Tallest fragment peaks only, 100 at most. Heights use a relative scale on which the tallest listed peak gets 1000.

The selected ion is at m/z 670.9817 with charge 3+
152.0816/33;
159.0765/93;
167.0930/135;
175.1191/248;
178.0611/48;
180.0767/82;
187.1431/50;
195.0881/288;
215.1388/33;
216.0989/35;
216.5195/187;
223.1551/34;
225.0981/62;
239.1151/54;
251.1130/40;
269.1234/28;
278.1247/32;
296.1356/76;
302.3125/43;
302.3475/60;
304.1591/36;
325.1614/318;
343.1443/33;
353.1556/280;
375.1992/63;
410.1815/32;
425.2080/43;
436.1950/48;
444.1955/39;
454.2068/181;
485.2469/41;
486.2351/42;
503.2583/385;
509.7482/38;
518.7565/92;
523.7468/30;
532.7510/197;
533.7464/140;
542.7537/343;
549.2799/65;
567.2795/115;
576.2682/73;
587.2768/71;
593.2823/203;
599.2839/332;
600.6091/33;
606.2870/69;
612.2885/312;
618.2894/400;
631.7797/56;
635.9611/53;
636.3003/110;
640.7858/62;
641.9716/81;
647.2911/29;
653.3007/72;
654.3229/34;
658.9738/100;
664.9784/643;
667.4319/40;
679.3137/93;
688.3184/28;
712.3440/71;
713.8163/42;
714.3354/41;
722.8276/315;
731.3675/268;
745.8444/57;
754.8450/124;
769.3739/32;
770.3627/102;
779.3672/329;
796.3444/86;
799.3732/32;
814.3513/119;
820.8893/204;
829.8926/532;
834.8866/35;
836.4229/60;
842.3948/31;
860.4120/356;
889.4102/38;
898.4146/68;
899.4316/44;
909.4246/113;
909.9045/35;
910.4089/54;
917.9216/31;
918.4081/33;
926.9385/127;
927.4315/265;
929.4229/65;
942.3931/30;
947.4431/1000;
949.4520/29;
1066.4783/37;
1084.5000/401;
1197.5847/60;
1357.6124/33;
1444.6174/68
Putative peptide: SAGHTISC[Carbamidomethyl]IHSELDQAER (confidence 50%) / SAGHTLSC[Carbamidomethyl]IHSELDQAER (confidence 50%)
The I/L forms fit the peaks equally well.
Neutral mass: 2009.923 Da
Peak labels (first sequence):
175.12 y1
304.16 y2
375.20 y3
503.26 y4
618.29 y5
731.37 y6
860.41 y7
947.44 y8
1084.50 y9
542.75 y9(2+)
1197.58 y10
1357.61 y11
679.31 y11(2+)
722.83 y12(2+)
779.37 y13(2+)
829.89 y14(2+)
898.41 y15(2+)
599.28 y15(3+)
926.94 y16(2+)
641.97 y17(3+)
159.08 b2
216.10 b3
353.16 b4
454.21 b5
654.32 b7
814.35 b8
927.43 b9
532.75 b10(2+)
576.27 b11(2+)
640.79 b12(2+)
754.85 b14(2+)
485.25 y4-H2O
486.24 y4-NH3
714.34 y6-NH3
842.39 y7-H2O
929.42 y8-H2O
1066.48 y9-H2O
533.75 y9-H2O(2+)
713.82 y12-H2O(2+)
770.36 y13-H2O(2+)
820.89 y14-H2O(2+)
889.41 y15-H2O(2+)
917.92 y16-H2O(2+)
918.41 y16-NH3(2+)
436.20 b5-H2O
549.28 b6-H2O
796.34 b8-H2O
909.42 b9-H2O
523.75 b10-H2O(2+)
631.78 b12-H2O(2+)
688.32 b13-H2O(2+)
745.84 b14-H2O(2+)
909.90 b17-H2O(2+)
910.41 b17-NH3(2+)
325.16 a4
664.98 prec-H2O(3+)
167.09 int(GH-CO)
187.14 int(TI-CO)
195.09 int(GH)
215.14 int(TI)
225.10 int(HS)
239.12 int(HT)
278.12 int(GHT-H2O)
296.14 int(GHT)

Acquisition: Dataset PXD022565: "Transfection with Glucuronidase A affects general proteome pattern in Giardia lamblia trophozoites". Sample source (organism): Giardia duodenalis assemblage B. The sample: strain: WBC6; material: trophozoites; genotype: wild type (untransfected); medium: modified TYI-S-33. Digestion of the proteins employed trypsin. MS/MS on Q Exactive HF, fragmentation by HCD.